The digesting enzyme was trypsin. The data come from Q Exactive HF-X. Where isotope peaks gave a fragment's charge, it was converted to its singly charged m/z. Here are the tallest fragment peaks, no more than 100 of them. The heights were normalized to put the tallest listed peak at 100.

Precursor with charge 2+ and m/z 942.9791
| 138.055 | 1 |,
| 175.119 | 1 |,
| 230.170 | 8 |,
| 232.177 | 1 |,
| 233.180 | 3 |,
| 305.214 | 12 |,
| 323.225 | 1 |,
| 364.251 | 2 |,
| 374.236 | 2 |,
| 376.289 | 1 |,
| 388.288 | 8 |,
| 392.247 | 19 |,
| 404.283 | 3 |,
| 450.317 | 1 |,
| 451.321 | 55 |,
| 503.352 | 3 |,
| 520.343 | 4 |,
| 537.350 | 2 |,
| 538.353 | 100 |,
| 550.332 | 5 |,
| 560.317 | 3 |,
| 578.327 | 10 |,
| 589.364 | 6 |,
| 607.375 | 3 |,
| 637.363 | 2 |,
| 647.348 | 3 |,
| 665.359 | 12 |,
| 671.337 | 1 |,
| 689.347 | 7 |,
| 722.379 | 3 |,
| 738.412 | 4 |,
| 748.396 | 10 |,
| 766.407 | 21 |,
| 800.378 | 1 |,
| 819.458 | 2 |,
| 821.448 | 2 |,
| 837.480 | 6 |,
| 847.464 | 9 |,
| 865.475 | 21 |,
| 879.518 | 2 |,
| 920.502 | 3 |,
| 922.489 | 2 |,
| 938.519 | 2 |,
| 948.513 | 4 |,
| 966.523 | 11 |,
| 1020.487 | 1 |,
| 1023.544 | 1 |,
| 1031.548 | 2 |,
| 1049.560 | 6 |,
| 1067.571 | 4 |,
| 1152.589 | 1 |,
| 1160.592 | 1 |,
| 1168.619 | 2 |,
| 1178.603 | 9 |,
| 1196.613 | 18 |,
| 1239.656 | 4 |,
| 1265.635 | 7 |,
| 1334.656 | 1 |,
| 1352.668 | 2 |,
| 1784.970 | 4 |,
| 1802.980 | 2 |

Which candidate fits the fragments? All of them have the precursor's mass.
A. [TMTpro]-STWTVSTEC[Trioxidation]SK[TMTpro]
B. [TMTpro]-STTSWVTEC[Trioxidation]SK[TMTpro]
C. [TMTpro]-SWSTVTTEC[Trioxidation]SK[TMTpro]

C ([TMTpro]-SWSTVTTEC[Trioxidation]SK[TMTpro]). The number of matched b and y ions is 7 for A, 7 for B and 12 for C.

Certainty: 90%
Annotation:
451.32  y1
538.35  y2
689.35  y3
1020.49  y6
392.25  b1
578.33  b2
665.36  b3
766.41  b4
865.48  b5
966.52  b6
1067.57  b7
1196.61  b8
520.34  y2-H2O
671.34  y3-H2O
800.38  y4-H2O
560.32  b2-H2O
647.35  b3-H2O
748.40  b4-H2O
847.46  b5-H2O
948.51  b6-H2O
1049.56  b7-H2O
1178.60  b8-H2O
364.25  a1
550.33  a2
637.36  a3
738.41  a4
837.48  a5
1168.62  a8
305.21  tag ion